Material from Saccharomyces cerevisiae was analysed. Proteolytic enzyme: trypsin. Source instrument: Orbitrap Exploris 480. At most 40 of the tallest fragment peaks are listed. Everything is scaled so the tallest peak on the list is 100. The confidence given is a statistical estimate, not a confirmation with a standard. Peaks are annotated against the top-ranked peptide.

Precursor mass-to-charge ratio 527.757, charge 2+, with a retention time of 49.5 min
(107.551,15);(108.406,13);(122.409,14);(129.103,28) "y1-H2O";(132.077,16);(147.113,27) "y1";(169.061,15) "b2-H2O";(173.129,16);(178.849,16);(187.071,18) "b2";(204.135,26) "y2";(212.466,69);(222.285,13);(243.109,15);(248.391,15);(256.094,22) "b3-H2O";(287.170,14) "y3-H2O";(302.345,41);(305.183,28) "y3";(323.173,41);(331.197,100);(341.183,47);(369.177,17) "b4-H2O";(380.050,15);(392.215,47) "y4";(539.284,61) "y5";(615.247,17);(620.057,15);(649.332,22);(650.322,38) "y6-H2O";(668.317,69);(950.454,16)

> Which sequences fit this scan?
EGSIEFSTGK 99%

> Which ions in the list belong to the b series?
b2.